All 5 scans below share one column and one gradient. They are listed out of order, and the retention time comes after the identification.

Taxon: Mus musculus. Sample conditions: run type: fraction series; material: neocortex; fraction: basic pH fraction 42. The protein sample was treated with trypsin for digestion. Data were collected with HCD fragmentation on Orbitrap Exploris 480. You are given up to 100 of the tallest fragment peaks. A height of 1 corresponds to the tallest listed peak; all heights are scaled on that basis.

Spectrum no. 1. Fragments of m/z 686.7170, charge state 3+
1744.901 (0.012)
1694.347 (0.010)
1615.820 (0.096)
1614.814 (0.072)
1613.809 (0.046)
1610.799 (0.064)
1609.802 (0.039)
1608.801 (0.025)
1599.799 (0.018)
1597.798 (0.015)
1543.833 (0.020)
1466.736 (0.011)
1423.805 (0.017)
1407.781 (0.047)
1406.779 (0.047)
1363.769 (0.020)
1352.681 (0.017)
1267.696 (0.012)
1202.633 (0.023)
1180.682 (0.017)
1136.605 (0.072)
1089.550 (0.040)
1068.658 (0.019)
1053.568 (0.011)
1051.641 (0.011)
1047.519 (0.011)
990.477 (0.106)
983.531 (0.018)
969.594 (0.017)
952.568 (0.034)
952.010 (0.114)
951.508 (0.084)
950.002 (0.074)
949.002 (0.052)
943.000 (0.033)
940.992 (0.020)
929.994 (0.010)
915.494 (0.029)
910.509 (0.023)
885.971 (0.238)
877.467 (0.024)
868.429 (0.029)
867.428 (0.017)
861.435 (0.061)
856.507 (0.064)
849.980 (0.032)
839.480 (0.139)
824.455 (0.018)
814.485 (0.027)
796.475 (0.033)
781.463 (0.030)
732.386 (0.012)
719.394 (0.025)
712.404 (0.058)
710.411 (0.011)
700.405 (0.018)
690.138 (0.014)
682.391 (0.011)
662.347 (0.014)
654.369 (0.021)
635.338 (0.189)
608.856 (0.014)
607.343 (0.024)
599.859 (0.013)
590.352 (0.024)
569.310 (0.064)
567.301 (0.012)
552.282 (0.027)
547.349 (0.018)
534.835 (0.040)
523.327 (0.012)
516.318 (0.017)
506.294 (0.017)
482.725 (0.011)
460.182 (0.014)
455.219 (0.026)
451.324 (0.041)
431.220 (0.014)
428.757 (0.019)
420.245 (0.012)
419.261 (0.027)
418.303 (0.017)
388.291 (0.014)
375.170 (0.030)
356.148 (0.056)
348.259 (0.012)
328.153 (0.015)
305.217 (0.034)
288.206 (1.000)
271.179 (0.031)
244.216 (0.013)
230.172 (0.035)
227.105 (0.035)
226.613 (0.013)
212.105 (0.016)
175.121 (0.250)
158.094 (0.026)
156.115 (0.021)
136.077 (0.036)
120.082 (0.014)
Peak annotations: y2 288.206; y1 175.121; b13++ 885.971; b3 635.338; y7-NH3 839.480; b6 990.477; PSRLD internal 569.310; y7 856.507; b5 861.435; y12++ 712.404; EPE internal 356.148; y12-NH3 M+1 1407.781; y12-NH3 1406.779; b7 1089.550; y9++ 534.835; EP internal 227.105; y8-NH3 952.568; cleaved tag 305.217; y2-NH3 271.179; b1 419.261; y1-NH3 158.094; PEEV internal 455.219; a3 607.343; y10-H2O++ 590.352; b8 1202.633; y7++ 428.757; y9 1068.658; y12 1423.805; y8 969.594; b2 506.294; y10-NH3 1180.682; y4 516.318; b4 732.386; y7-NH3++ 420.245; y9-NH3 1051.641; PSRLDI internal 682.391
Candidate sequences:
#1 [TMTpro]-NSEPEEVIPSRLDIR - 99%
tR = 83.7 min

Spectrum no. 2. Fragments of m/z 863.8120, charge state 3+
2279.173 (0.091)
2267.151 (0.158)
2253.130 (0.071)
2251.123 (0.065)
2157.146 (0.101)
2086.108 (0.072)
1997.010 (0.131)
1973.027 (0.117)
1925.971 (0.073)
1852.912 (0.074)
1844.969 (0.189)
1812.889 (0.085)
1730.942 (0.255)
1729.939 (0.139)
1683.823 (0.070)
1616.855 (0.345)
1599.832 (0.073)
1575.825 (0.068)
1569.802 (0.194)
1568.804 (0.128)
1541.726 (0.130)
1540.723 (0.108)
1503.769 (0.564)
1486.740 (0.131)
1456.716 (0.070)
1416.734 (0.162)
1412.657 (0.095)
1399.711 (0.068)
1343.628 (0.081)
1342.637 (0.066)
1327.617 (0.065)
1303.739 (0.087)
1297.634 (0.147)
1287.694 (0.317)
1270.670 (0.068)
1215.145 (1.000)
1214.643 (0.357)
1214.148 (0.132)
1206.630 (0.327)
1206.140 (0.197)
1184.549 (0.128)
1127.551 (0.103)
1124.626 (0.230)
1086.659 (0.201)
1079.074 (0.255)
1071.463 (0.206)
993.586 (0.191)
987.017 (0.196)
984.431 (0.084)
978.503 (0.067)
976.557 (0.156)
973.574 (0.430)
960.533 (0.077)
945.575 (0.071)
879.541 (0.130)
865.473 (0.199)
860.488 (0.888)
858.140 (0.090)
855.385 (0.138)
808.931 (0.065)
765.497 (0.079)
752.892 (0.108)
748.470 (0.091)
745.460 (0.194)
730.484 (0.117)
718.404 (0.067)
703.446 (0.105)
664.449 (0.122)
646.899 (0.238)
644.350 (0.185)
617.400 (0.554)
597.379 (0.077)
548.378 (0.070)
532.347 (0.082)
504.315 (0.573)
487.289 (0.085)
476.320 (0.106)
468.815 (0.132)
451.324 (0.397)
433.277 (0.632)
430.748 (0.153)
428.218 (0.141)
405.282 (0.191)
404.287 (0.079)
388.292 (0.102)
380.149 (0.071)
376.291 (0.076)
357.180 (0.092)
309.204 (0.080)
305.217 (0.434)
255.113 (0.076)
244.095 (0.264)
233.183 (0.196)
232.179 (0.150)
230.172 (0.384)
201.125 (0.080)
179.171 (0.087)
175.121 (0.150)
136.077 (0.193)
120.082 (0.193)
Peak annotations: b5 860.488; b1 433.277; b2 504.315; y10 1503.769; b3 617.400; cleaved tag 305.217; b6 973.574; y1 451.324; y11 1616.855; y8 1287.694; QD internal 244.095; y16++ 1079.074; y12 M+1 1730.942; y7 1124.626; b7 1086.659; y12++ 865.473; y14++ 987.017; b4 745.460; immonium Y 136.077; y6 993.586; a1 405.282; y13 1844.969; y8++ 644.350; y9 1416.734; y6-NH3 976.557; ALQD internal 428.218; y12 1729.939; y10-NH3 1486.740; y5 879.541; y3 664.449; y14 1973.027; a2 476.320; y16 2157.146; LQD internal 357.180; y4-NH3 748.470; prec-NH3+++ 858.140; b2-NH3 487.289; LS internal 201.125; y4 765.497; b14 1925.971; y11-NH3 1599.832; y15 2086.108; SEY internal 380.149; a6 945.575; y9-NH3 1399.711; y8-NH3 1270.670; y14-NH3++ 978.503; y11++ 808.931
Candidate sequences:
#1 [TMTpro]-QALQDLLSEYMNNTGRK[TMTpro] - 99%
tR = 91.7 min

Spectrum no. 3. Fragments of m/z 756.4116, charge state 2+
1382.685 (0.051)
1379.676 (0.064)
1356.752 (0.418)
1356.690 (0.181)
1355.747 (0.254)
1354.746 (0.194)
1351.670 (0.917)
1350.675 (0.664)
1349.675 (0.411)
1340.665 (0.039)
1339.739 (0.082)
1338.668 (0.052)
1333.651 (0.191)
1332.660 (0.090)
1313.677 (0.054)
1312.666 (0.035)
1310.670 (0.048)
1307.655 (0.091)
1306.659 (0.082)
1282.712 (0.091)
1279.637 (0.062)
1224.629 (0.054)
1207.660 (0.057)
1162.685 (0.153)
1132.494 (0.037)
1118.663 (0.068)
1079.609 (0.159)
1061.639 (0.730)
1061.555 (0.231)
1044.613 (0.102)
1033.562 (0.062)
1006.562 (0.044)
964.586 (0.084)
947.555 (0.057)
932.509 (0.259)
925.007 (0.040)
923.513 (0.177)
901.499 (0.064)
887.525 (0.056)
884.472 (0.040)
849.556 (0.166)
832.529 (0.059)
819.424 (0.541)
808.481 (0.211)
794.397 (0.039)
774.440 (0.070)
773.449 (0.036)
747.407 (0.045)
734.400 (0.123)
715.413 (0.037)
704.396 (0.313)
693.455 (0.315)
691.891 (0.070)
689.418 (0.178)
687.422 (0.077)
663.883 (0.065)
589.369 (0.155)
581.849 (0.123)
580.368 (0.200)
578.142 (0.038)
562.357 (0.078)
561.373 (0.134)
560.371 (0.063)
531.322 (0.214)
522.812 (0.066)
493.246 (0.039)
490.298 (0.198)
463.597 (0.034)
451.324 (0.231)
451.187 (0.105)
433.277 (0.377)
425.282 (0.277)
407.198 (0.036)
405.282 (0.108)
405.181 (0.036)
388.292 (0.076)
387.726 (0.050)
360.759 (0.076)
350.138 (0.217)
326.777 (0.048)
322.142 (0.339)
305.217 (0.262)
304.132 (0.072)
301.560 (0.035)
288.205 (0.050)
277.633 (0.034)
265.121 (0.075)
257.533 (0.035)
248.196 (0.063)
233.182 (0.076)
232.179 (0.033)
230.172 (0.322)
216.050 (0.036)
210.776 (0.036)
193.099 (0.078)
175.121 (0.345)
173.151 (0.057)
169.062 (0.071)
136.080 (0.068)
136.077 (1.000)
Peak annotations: immonium Y 136.077; y6 1061.639; y1 175.121; a3 322.142; cleaved tag 305.217; b3 350.138; y6++ 531.322; y4 849.556; y7 1162.685; y7++ 581.849; b4 451.187; y6-NH3 1044.613; y5 964.586; b2-H2O 169.062; y9++ 691.891; PDEK[TMTpro] internal 774.440; y6-NH3++ 522.812; y4-NH3 832.529; y5-NH3 947.555; PDEK[TMTpro]L internal 887.525; b8 1224.629; y2 288.205; prec-H2O++ 747.407
Candidate sequences:
#1 [Acetyl]-SGYTPDEK[TMTpro]LR - 99%
Probable second peptide in the scan: [TMTpro]-QGVDDIEK[TMTpro] (2+), giving y1 451.324; b2 490.298; y2 580.368; b3 589.369; y3 693.455; b4 704.396; y4 808.481; b5 819.424; y5 923.513; b6 932.509; b7 1061.555
tR = 55.7 min

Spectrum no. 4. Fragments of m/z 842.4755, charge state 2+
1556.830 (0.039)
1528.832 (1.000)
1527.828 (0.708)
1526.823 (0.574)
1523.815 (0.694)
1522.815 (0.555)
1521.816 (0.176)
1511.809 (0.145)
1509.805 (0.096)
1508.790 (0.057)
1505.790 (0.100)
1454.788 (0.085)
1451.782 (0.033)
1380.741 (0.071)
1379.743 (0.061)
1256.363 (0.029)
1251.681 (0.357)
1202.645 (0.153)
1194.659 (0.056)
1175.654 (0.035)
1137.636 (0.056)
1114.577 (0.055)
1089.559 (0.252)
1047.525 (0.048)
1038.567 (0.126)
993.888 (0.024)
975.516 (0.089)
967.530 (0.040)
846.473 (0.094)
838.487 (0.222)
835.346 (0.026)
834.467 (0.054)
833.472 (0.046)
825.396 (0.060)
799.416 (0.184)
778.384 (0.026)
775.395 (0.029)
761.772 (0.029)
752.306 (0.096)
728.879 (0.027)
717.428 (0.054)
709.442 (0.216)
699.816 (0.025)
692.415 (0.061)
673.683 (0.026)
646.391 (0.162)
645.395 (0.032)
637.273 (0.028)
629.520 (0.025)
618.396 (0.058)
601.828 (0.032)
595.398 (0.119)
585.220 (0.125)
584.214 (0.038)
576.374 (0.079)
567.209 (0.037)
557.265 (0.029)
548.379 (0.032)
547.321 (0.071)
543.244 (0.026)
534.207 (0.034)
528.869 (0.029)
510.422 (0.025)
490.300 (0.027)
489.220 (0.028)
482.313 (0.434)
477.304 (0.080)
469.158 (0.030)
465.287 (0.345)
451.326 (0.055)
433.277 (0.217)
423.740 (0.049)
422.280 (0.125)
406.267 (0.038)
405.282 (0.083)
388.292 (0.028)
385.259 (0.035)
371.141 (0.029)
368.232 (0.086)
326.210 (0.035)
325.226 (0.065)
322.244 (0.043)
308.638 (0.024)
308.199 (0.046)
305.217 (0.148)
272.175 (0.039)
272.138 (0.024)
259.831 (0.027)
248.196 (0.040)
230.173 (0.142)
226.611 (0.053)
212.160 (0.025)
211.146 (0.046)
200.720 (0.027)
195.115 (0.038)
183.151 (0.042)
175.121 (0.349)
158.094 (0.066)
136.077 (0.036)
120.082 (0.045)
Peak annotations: y4 482.313; y12 1251.681; y1 175.121; y4-NH3 465.287; b8 1089.559; y7 838.487; b1 433.277; y6 709.442; b4 646.391; b9 1202.645; cleaved tag 305.217; y9 1038.567; y5 595.398; b6 846.473; b7 975.516; y3-NH3 368.232; a1 405.282; b3 547.321; y1-NH3 158.094; y6-NH3 692.415; a4 618.396; y10 1137.636; y11 1194.659; b5 717.428; LPP internal 308.199; prec-H2O++ 833.472; y8 967.530; y3 385.259; b2 490.300
Candidate sequences:
#1 [TMTpro]-QGGVAEENLPPIR - 99%
tR = 70.2 min

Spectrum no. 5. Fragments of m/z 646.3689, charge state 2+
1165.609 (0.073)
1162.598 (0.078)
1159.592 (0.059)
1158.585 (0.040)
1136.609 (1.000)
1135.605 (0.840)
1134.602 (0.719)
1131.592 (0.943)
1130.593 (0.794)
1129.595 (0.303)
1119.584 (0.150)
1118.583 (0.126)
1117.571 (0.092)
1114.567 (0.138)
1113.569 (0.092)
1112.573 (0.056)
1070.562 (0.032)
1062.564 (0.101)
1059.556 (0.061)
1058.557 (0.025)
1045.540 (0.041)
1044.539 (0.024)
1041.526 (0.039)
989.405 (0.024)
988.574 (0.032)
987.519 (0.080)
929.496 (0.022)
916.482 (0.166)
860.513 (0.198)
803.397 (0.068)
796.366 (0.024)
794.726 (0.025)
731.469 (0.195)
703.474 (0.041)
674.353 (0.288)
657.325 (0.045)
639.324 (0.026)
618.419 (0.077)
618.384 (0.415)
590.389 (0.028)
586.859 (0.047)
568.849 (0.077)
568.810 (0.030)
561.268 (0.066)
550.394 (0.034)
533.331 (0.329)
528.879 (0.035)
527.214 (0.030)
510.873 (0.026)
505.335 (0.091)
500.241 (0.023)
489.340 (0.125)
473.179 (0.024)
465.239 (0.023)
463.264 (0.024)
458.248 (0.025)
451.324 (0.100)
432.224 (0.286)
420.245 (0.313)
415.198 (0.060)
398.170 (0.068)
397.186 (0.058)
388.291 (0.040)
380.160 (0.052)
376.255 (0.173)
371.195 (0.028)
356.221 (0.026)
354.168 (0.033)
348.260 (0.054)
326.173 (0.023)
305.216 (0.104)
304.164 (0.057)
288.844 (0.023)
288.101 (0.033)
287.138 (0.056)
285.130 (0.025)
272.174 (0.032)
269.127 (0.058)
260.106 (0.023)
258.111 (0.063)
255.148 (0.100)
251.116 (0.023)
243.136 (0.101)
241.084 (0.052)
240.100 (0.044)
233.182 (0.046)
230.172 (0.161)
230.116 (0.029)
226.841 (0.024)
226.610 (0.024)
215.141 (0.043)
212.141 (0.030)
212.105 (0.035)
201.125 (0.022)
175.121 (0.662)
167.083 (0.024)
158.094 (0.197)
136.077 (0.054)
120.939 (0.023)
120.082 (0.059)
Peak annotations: y1 175.121; b3 618.384; y5 674.353; y3 432.224; b5 860.513; y1-NH3 158.094; b4 731.469; b1 376.255; y7 916.482; b2 489.340; cleaved tag 305.216; y6 803.397; y4 561.268; y3-NH3 415.198; y2 304.164; y2-NH3 287.138; a1 348.260; y5-NH3 657.325; a4 703.474; b6 988.574; LEQ internal 371.195; a3 590.389; LEL internal 356.221; ELEQ internal 500.241
Candidate sequences:
#1 [TMTpro]-ALELEQER - 99%
tR = 53.9 min